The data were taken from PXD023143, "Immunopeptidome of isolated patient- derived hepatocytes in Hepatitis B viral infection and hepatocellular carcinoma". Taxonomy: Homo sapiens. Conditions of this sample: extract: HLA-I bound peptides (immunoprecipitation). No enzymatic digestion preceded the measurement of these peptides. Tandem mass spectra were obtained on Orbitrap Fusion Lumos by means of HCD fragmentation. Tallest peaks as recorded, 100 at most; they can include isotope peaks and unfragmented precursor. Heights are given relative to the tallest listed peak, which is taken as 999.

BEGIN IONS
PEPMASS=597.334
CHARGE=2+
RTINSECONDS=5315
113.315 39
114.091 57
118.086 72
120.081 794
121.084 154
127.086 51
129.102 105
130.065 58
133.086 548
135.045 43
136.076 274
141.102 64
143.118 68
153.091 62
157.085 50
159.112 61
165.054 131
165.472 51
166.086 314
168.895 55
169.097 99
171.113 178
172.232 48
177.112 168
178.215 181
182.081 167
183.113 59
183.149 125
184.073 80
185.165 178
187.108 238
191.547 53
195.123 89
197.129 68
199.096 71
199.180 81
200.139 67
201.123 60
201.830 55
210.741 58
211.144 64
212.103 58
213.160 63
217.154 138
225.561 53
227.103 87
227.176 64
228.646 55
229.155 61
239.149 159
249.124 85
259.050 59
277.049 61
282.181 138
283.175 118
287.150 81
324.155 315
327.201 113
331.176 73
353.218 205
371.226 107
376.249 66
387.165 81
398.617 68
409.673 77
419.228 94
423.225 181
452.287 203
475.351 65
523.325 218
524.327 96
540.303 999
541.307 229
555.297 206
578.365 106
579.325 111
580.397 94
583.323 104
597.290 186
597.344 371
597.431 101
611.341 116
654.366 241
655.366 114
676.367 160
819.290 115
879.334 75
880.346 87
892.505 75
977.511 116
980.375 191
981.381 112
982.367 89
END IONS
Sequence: VAMPALAPPEVV - 0.99
Modified residues: none
Matched intensity: 20%
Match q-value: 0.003
Protein: GTP-binding nuclear protein Ran (RAN, P62826)
Species: Homo sapiens
Order taken from the database: V1-A2, P4-L6, P8-E10
Annotation:
118.086 → y1
143.118 → a2
171.113 → b2
217.154 → y2
540.303 → y5
541.307 → y5 isotope
583.323 → b6
611.341 → y6
654.366 → b7
655.366 → b7 isotope
892.505 → y9
977.511 → b10